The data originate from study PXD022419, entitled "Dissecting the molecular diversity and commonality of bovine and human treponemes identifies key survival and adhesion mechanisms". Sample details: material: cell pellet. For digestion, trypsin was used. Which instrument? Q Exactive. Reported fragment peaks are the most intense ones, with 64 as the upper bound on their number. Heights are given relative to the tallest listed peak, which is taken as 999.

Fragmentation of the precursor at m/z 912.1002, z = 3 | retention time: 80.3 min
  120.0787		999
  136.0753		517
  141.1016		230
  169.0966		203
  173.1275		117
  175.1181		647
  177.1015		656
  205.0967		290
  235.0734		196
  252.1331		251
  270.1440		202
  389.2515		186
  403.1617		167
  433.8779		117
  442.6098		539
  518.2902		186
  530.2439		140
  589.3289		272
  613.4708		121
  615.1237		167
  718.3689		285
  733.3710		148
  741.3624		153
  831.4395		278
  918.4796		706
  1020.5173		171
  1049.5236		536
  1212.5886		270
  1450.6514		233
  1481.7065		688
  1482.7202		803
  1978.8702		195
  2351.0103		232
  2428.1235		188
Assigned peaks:
120.0787	immonium F
136.0753	immonium Y
141.1016	internal PA-CO
169.0966	internal PA
175.1181	y1
177.1015	a2
205.0967	b2
235.0734	internal SM[+15.9949]
252.1331	internal PAT-H2O
270.1440	internal PAT
389.2515	y3
403.1617	b4-H2O
518.2902	y4
589.3289	y5
718.3689	y6
741.3624	y13^2
831.4395	y7
918.4796	y8
1049.5236	y9
1212.5886	y10
1481.7065	y13
1482.7202	y13+i
Match: GFESVSAEISM[+15.9949]VPATYMSLEAETIR
Reliability: 0.90
Formula: C118H188N28O42S2 | Calculated monoisotopic mass: 2733.2877 Da | Error: -3.3 ppm | Matched intensity: 79% | Backbone bonds with an ion: 11 of 24 | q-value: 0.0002 | Neutral mass: 2733.279 Da